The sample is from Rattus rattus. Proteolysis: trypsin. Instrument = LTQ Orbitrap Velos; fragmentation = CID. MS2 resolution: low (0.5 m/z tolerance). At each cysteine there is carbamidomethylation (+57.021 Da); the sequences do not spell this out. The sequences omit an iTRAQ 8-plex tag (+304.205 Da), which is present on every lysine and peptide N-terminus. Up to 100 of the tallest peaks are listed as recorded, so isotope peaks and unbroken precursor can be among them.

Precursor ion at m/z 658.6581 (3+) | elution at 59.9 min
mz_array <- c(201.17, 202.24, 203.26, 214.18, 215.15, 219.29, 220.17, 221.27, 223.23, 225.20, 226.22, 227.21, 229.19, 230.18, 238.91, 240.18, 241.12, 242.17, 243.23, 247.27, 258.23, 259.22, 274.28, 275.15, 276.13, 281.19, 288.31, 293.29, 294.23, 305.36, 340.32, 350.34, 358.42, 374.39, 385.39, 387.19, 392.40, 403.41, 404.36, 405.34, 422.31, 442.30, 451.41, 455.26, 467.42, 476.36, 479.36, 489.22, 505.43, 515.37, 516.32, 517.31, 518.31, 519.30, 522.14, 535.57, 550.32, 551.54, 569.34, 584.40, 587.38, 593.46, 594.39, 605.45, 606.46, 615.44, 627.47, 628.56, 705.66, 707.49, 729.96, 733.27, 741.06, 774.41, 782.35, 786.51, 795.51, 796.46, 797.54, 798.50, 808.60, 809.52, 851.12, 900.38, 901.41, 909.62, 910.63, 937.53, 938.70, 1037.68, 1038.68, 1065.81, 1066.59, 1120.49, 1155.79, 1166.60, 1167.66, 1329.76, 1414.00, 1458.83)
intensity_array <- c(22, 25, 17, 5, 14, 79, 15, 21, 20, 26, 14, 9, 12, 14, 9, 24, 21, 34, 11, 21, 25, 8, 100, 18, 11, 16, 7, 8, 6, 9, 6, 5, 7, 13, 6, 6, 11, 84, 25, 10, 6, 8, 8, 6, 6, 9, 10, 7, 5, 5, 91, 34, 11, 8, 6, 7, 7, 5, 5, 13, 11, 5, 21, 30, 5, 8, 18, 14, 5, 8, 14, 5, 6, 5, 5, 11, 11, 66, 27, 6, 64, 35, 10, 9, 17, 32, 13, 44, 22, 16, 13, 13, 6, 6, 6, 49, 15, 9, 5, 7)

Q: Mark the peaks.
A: y2 +VR (274.28), y3 +E (403.41), y3++ (202.24), y4 +L (516.32), y6 +YE (808.60), y7 +E (937.53), b1 +S (392.40), b2 +S (479.36), b3 +D (594.39), b5 +SD (796.46), b6 +L (909.62), b7 +Q (1037.68), b8 +E (1166.60), b9 +Y (1329.76), b10 +E (1458.83), b10++ (729.96), b11++ +L (786.51), b12++ +E (851.12), b13++ +V (900.38), y3-H2O (385.39), y5-H2O (627.47), a2 (451.41), y3 iso1 (404.36), y4 iso1 (517.31), b5 iso1 (797.54), y6 iso1 (809.52), b6 iso1 (910.63), y7 iso1 (938.70), b8 iso1 (1167.66)

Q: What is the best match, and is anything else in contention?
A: SSDSDLQEYELEVR (very strong, 99%)

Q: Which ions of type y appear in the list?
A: y2, y3, y4, y6 and y7.

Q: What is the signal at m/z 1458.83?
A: m/z 1458.83: b10, the first 10 residues (SSDSDLQEYE), charge 1+.